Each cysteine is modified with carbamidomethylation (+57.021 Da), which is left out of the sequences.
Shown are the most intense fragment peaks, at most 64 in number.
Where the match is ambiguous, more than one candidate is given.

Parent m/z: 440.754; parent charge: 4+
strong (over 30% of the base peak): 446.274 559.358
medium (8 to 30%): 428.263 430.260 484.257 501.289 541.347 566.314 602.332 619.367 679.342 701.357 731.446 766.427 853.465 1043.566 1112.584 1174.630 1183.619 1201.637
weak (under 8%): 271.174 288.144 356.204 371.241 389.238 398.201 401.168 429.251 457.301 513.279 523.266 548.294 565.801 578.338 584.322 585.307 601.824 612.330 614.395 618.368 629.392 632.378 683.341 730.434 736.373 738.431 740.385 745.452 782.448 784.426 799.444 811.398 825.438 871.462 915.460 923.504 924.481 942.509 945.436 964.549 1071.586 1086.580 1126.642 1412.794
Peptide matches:
  KMLGATKPSESALGTIR (90%)
Mods: none; Elemental formula: C75H134N22O24S; Calculated monoisotopic mass: 1758.9662 Da; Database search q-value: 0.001; Organism: Phytophthora nicotianae; Precursor neutral mass: 1758.987 Da
Peak identities:
  271.174 y2-NH3
  356.204 b3-NH3
  371.241 y3-H2O
  401.168 int(PSES)
  428.263 y4-H2O
  429.251 y4-NH3
  446.274 y4
  484.257 b5-NH3
  501.289 b5
  513.279 b10-H2O²⁺
  541.347 y5-H2O
  559.358 y5
  565.801 b11²⁺
  584.322 b6-H2O
  585.307 b6-NH3
  602.332 b6
  730.434 b7
  784.426 b16-H2O²⁺
  1043.566 b10
  1112.584 b11-H2O
  1183.619 b12-H2O
  1201.637 b12

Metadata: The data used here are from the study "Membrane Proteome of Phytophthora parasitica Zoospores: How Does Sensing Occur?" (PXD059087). The sample derives from Phytophthora nicotianae. Flagella and cell bodies separated, membrane proteins enriched (Mem-PER kit), SDS-PAGE gel bands trypsin-digested, C18 desalted; nanoElute C18 Aurora column, timsTOF Pro, positive DDA-PASEF, PEAKS label-free quantification. Recorded for this sample: material: zoospore flagella membrane fraction; time: zoospore stage; medium: V8 liquid medium, then 2% water agar for 7 days, zoospores released in water; extract: membrane-enriched (Mem-PER), SDS-PAGE gel band in-gel tryptic digest. Digestion: trypsin. Run on timsTOF Pro.